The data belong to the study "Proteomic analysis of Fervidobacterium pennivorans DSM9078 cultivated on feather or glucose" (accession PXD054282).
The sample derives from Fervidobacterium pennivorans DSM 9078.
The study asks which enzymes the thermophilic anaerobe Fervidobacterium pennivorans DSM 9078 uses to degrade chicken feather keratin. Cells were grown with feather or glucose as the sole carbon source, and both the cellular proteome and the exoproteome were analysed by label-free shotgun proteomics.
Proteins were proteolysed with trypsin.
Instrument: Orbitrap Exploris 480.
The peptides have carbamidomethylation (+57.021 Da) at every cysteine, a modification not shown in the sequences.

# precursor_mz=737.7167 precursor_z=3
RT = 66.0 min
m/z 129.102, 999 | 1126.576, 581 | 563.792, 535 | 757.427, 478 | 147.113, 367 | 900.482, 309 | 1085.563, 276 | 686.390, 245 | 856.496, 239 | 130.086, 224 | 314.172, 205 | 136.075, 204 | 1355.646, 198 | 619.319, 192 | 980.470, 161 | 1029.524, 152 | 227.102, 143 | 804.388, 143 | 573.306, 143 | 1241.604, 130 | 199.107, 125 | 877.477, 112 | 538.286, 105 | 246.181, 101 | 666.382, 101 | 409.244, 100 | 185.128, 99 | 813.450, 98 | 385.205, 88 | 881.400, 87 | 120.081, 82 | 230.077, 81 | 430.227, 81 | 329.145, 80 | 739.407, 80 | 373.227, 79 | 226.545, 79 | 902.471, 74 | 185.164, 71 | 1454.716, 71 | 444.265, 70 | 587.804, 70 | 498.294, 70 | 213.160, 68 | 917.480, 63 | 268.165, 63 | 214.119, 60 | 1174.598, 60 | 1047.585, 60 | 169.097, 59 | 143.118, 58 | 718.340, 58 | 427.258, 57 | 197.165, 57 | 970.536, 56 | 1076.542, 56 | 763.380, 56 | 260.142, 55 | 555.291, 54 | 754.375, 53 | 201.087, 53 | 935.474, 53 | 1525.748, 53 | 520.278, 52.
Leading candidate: KMLAELAVNDPESFKEYVK
Estimated confidence: confident
Other candidates: n/a
Mods: none
Elemental formula: C100H159N23O31S
Intensity explained: 79%
Cleavages seen: 17 of 18
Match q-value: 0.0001
Species: Fervidobacterium pennivorans
Order taken from the database: K1-M2
Matched peaks: 129.102 (y1-18) | 1126.576 (y9) | 563.792 (y9^2) | 757.427 (b7) | 147.113 (y1) | 900.482 (y7) | 1085.563 (b10) | 686.390 (b6) | 856.496 (b8) | 130.086 (y1-17) | 314.172 (int. LAE) | 136.075 (imm Y) | 1355.646 (y11) | 1029.524 (y8) | 227.102 (int. PE) | 573.306 (b5) | 1241.604 (y10) | 199.107 (int. PE-28) | 538.286 (y4) | 246.181 (y2) | 666.382 (y5) | 409.244 (y3) | 185.128 (int. LA) | 813.450 (y6) | 385.205 (int. AELA) | 120.081 (imm F) | 230.077 (int. ND) | 329.145 (int. VND) | 373.227 (b3) | 1454.716 (y12) | 444.265 (b4) | 214.119 (int. VN) | 718.340 (int. PESFKE) | 970.536 (b9) | 763.380 (y13^2) | 260.142 (b2) | 555.291 (b5-18) | 754.375 (y13-18^2) | 201.087 (int. AE) | 1525.748 (y13) | 520.278 (y4-18)